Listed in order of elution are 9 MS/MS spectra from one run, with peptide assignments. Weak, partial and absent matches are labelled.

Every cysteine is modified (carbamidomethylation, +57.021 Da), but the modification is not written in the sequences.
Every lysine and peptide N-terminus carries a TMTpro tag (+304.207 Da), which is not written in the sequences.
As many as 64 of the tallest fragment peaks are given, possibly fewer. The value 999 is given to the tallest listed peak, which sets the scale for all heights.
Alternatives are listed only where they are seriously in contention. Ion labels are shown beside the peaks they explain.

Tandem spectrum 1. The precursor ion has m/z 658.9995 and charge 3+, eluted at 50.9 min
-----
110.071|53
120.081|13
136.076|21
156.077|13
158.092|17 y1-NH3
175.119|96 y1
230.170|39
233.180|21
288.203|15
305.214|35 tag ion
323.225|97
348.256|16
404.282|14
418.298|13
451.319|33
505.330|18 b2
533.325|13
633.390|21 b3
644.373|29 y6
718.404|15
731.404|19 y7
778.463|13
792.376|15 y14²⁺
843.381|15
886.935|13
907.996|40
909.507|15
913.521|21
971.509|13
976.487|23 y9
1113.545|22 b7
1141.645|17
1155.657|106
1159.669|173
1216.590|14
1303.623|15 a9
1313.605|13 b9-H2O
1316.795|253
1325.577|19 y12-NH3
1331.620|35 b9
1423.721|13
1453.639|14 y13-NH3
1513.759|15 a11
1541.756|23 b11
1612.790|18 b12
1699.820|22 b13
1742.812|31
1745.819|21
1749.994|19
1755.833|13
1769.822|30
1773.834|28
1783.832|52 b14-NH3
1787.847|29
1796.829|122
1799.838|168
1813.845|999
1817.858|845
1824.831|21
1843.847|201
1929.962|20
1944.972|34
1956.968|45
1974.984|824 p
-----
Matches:
1) SLQSQENMSPLASTR and a sodium ion in place of a proton (+21.982 Da), position not fixed by the fragments, probability 40%
Observed mass: 1973.977 Da

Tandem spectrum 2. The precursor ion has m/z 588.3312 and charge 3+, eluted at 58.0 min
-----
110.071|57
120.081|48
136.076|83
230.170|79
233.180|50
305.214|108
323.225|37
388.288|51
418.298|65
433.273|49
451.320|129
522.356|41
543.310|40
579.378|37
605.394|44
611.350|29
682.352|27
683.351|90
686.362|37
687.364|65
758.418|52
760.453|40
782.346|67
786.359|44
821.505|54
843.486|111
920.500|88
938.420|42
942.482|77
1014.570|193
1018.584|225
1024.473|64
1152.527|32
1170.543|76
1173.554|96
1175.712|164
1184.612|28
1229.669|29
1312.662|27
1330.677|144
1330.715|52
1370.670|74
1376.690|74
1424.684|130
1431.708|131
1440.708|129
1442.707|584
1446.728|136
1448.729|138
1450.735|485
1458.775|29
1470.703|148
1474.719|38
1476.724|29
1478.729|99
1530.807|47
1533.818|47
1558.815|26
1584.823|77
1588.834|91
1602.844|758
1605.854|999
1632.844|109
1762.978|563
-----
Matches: unidentified
Observed mass: 1761.972 Da

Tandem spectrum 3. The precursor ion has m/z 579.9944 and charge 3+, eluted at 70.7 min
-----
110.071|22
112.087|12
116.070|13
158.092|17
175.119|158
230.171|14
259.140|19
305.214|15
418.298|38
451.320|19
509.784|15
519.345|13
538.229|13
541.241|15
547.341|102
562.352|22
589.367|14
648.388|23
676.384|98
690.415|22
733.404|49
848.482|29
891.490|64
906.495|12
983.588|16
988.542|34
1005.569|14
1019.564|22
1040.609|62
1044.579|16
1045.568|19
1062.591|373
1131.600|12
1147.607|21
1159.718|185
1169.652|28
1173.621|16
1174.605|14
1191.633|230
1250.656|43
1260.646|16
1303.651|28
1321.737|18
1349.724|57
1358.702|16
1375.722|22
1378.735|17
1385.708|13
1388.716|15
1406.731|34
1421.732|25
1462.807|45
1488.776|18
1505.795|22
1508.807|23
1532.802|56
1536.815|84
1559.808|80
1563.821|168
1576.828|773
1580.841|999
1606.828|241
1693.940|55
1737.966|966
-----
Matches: unidentified
Observed mass: 1736.961 Da

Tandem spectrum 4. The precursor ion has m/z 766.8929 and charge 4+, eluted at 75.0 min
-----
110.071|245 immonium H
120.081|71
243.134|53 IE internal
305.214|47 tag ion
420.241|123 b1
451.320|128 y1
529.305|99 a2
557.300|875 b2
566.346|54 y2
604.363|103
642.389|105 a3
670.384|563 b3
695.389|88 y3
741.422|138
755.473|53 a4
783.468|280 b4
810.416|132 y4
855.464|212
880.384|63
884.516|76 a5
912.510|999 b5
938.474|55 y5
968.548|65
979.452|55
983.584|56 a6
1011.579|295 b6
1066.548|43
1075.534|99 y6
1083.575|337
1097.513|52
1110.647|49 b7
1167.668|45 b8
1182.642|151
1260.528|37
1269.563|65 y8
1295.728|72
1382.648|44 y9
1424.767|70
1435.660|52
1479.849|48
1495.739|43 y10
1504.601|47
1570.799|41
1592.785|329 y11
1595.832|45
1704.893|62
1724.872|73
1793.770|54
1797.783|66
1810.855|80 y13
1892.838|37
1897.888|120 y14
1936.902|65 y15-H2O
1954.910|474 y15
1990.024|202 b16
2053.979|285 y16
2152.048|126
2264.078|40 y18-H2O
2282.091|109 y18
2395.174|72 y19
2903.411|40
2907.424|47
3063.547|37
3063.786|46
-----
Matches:
1) DHIIEVVGSSMPLIGDHQDEDK with a sodium ion in place of a proton (+21.982 Da) (unlocalised), probability 90%
Observed mass: 3063.542 Da

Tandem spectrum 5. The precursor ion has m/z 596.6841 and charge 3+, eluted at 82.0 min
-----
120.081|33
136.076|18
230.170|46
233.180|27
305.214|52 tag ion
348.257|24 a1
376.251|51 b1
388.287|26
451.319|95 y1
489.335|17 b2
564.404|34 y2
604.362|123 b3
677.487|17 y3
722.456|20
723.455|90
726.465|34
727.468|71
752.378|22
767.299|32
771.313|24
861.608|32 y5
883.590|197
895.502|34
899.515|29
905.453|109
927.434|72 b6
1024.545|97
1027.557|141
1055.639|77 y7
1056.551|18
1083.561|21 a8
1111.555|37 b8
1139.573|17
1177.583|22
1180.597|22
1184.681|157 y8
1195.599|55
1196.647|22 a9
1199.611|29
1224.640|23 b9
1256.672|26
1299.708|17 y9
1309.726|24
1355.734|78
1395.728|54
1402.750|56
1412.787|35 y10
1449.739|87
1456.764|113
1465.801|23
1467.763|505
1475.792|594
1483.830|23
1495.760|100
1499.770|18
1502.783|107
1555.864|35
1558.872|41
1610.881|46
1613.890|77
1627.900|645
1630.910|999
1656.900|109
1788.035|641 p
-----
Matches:
1) ALDEGDIALLK with a sodium ion in place of a proton (+21.982 Da); the site is not settled, probability 40%
Observed mass: 1787.030 Da

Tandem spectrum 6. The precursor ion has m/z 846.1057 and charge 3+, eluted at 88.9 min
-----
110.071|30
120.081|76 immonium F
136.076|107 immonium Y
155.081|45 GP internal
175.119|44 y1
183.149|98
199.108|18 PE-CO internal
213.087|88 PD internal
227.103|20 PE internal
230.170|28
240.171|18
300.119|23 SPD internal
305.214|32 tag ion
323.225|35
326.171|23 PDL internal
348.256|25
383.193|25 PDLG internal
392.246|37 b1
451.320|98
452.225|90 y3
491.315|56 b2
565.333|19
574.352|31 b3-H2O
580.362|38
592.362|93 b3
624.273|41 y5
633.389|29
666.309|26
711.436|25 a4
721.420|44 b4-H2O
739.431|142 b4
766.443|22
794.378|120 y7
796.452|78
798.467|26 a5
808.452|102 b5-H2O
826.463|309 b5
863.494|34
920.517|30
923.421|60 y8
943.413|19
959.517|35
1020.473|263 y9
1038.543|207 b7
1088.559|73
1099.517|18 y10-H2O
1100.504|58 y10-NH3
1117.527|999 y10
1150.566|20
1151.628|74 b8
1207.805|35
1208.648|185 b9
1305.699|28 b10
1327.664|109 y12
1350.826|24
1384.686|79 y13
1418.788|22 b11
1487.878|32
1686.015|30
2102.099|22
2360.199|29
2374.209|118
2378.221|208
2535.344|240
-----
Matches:
1) SVTFSPDLGPIPPEGLGDYNR selected as M+1, probability 99%
Elemental formula: C108[13C]7H176N26[15N]2O36
Calculated mass: 2534.2978 Da
Observed mass: 2535.295 Da (M+1 peak)

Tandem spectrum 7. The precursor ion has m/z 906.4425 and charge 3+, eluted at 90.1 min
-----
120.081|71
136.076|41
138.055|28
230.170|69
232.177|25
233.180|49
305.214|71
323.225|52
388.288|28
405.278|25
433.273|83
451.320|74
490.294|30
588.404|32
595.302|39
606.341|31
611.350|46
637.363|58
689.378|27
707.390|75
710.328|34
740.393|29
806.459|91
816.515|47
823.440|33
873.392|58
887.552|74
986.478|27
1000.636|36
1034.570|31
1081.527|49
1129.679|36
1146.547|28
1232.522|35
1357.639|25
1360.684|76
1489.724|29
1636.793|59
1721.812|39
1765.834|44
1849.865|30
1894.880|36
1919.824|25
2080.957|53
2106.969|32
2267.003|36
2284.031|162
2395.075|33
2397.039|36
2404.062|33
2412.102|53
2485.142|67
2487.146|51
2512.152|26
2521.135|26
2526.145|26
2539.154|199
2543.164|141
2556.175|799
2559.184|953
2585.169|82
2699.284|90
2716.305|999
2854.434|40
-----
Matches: none found
Observed mass: 2716.306 Da

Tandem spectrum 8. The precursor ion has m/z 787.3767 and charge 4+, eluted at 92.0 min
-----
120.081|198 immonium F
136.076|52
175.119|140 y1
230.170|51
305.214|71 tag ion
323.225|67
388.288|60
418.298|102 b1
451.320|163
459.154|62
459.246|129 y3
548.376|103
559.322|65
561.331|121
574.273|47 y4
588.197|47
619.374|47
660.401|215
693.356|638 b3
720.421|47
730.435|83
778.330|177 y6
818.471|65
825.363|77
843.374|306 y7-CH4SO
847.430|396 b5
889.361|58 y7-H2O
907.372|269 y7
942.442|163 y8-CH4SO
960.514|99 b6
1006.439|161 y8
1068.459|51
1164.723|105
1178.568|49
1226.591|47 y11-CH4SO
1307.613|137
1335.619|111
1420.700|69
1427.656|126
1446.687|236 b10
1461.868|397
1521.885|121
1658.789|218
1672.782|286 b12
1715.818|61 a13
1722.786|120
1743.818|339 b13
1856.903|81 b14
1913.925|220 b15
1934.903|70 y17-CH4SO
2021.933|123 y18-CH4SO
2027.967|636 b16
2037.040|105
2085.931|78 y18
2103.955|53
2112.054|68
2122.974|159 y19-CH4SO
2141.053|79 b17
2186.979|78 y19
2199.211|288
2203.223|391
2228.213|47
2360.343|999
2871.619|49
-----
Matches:
1) ICDPGLTSFEPEALGNLVEGM(ox)DFHR + a sodium ion in place of a proton (+21.982 Da) (site open), probability 90%
Observed mass: 3145.478 Da

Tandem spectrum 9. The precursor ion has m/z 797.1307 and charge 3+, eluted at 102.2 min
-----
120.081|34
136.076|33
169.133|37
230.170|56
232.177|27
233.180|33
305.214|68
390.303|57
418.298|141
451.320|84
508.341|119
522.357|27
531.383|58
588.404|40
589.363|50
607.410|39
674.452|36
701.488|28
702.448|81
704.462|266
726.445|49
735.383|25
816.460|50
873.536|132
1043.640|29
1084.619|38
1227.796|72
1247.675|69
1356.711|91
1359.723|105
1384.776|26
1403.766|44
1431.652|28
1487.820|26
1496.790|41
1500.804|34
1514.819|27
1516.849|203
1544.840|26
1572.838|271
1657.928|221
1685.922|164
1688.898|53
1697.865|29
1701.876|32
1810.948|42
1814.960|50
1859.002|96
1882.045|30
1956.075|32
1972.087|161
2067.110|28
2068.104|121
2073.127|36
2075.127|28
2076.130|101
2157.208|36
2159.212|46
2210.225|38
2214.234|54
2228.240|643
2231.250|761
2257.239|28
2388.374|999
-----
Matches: no reliable match
Observed mass: 2388.370 Da

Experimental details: Species of origin: Rattus norvegicus. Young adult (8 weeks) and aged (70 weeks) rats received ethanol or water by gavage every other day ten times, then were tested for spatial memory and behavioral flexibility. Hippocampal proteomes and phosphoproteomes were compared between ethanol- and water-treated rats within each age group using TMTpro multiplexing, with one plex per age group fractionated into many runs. Sample conditions: material: hippocampus; time: aged (70 weeks old at start); tmt mix: ethanol gavage and water gavage rats; fraction: 23. Peptides were generated by digestion with trypsin. Mass spectrometer used: Q Exactive HF.